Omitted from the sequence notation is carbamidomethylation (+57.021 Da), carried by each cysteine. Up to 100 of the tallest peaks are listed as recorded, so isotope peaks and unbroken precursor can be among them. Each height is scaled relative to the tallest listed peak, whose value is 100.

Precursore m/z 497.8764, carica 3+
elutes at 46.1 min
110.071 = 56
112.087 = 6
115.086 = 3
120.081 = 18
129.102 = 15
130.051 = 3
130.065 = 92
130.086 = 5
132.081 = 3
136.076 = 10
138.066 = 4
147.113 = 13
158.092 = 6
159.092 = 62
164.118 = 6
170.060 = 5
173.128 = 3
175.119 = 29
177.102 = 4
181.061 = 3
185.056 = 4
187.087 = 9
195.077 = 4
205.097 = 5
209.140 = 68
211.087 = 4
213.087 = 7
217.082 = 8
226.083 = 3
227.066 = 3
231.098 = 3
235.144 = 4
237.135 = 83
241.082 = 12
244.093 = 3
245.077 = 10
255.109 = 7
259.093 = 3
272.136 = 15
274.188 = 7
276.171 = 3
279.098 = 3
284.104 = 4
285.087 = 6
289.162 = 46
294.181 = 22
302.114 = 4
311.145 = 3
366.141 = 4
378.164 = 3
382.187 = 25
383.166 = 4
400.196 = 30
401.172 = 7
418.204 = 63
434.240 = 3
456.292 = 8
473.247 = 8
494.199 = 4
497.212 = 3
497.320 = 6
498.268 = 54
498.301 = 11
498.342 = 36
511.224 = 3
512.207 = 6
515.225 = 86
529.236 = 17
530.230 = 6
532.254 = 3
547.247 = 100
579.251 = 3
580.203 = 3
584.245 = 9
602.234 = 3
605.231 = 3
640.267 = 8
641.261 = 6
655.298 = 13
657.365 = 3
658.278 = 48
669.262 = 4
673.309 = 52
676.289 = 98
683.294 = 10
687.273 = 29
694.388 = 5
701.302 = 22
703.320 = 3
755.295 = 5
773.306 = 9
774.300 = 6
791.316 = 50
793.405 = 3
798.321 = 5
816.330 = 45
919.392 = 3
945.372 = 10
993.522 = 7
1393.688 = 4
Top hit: HVYDWDEEENR (0.99)
Modifications: none
Molecular formula: C64H86N18O24
Monoisotopic mass: 1490.6062 Da
Precursor mass error: +0.8 ppm
Share of listed intensity explained: 67%
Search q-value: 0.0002
Specificity: one end was not made by the enzyme
Order not shown by the fragments: H1-V2
Identified fragments: 547.247 [y4], 676.289 [y5], 515.225 [b4], 237.135 [b2], 209.140 [a2], 418.204 [y3], 159.092 [imm. W], 110.071 [imm. H], 673.309 [a5], 791.316 [y6], 658.278 [y5-H2O], 289.162 [y2], 816.330 [b6], 400.196 [b3], 175.119 [y1], 382.187 [b3-H2O], 701.302 [b5], 529.236 [y4-H2O], 272.136 [y2-NH3], 241.082 [int. EE-H2O], 136.076 [imm. Y], 245.077 [int. DE], 945.372 [b7], 683.294 [b5-H2O], 773.306 [y6-H2O], 217.082 [int. DE-CO], 158.092 [y1-NH3], 112.087 [imm. R-NH3], 798.321 [b6-H2O], 302.114 [int. DW], 669.262 [y10-NH3^2+], 259.093 [int. EE], 602.234 [b9^2+], 378.164 [int. VYD], 580.203 [int. YDWD], 244.093 [int. EN], 231.098 [int. EE-CO], 279.098 [int. YD], 226.083 [int. EN-H2O], 227.066 [int. DE-H2O]

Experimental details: The proteins underwent trypsin digestion. The mass spectrometer was Orbitrap Exploris 480.